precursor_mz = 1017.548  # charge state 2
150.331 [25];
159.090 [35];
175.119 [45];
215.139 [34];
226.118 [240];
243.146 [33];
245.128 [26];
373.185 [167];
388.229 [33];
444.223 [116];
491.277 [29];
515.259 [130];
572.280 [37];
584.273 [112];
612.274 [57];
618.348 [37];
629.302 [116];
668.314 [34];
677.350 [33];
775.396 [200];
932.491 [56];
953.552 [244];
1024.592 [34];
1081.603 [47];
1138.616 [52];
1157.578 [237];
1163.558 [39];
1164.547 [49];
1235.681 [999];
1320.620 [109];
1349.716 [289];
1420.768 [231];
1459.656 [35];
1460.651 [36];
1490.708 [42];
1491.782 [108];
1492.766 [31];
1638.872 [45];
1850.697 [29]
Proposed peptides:
1) GIPQFAANPGGAPANLAVAAAR - confident
PTMs: none; Chemical formula: C90H144N28O26; Monoisotopic mass: 2033.0807 Da; Precursor neutral mass: 2033.081 Da; Residues the ladder does not order: G1-I2, P3-Q4, P13-V18
Annotated peaks: y1 175.119; int(PQ) 226.118; int(PQF) 373.185; y4 388.229; int(PQFA) 444.223; int(PQFAA) 515.259; y14 2+ 618.348; int(PQFAAN) 629.302; y20 2+ 932.491; y10 953.552; y11 1024.592; y12 1081.603; y13 1138.616; y14 1235.681; y15 1349.716; y16 1420.768; y17 1491.782; y18 1638.872

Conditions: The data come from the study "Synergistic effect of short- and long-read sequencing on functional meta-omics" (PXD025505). Sample conditions: organism: human gut metagenome; material: feces; clinical group: healthy; extract: protein fraction from sequential DNA/RNA/protein extraction, in-gel tryptic digest. The protease here was trypsin. Instrument | Q Exactive HF.